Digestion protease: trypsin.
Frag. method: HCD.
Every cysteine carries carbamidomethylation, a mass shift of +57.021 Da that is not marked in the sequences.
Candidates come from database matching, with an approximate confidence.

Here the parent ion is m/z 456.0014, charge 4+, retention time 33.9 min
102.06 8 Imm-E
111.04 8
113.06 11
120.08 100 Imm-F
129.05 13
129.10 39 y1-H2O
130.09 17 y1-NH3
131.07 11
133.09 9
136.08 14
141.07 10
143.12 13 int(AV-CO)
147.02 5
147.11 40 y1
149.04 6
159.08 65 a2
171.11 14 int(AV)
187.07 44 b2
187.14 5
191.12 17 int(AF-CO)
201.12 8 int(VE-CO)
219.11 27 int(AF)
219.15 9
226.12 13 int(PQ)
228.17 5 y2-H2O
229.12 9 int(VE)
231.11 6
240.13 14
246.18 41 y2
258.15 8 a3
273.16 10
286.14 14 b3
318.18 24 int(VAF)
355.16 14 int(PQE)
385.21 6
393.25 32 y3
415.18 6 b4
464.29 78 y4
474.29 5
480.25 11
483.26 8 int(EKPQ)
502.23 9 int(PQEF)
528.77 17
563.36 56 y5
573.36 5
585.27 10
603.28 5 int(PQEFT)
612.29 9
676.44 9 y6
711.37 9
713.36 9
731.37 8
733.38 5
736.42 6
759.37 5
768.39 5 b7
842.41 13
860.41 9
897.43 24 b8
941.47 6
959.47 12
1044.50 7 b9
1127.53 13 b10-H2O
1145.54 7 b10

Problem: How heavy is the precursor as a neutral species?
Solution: First m/z − 1.00728, then × 4: 1819.976 Da.

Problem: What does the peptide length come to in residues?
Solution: The peptide is 16 residues long.

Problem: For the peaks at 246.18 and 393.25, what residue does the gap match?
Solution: Peak-to-peak difference 147.07; matches phenylalanine (F), residue mass 147.07.

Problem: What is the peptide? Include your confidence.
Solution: DAVEKPQEFTIVAFVK
Assignment confidence: 99%
Other candidates: -

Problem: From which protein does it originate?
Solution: Apolipoprotein B-100 (APOB, P04114), residues 2044 to 2059.

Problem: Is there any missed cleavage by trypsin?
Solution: Zero missed sites.

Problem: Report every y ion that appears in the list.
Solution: y1, y2, y3, y4, y5 and y6.